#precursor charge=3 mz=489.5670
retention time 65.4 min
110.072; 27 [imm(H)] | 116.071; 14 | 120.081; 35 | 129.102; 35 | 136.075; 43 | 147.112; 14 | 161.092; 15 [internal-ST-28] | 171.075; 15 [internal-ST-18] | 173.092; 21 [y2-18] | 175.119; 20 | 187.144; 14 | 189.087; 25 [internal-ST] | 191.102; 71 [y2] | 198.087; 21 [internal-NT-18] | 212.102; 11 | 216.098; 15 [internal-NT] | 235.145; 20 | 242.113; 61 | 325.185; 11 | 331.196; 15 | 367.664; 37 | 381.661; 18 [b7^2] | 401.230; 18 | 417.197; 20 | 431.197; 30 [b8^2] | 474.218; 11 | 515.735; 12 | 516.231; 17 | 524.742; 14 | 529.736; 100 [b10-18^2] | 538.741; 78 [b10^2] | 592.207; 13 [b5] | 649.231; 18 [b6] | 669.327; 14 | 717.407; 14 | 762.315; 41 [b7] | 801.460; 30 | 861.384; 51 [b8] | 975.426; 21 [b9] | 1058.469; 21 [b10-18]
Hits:
1. SDDHHGLVNTLSTA - 0.99
Modified residues: none
Elemental formula: C60H95N19O24
Calculated monoisotopic mass: 1465.6797 Da
Matched intensity: 56%
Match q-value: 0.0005
Observed mass: 1465.679 Da

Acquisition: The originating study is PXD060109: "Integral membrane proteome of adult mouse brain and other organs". The biological material was derived from Mus musculus. The sample: genotype: wild type; material: intestine; extract: integral membrane fraction (carbonate-extracted); time: adult. Protease for the digest: trypsin.